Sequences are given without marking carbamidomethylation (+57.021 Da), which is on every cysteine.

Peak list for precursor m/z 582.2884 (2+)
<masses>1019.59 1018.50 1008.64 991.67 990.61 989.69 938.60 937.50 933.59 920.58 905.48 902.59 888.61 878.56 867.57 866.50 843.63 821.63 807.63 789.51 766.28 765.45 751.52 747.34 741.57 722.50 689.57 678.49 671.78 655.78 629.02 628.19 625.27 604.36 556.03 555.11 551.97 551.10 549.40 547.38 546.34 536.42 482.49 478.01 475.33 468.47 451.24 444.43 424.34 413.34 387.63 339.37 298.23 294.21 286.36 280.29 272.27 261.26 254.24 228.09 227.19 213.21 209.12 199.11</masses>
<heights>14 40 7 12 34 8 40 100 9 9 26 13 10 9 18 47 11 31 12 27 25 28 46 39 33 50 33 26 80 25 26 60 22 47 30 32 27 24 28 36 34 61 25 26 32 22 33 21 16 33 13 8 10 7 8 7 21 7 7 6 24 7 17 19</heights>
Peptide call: (+42.01)-LAADFENSVR (80%); something else (20%)
Peaks accounted for: y4 = 475.33 | y5 = 604.36 | y6 = 751.52 | y7 = 866.50 | y8 = 937.50 | y9 = 1008.64 | b2 = 227.19 | b3 = 298.23 | b4 = 413.34 | b9 = 989.69 | b2-H2O = 209.12 | b3-H2O = 280.29 | y7 isotope = 867.57 | y8 isotope = 938.60

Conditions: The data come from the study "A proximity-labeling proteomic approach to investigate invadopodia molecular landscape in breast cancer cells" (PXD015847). The origin of the sample is Homo sapiens. Experimental condition: strain: MDA-MB-231; material: cells; extract: avidin pulldown of biotinylated proteins. Protease for the digest: trypsin. Data were collected on LTQ Orbitrap Velos. Expect fragment mass errors of up to 0.5 m/z.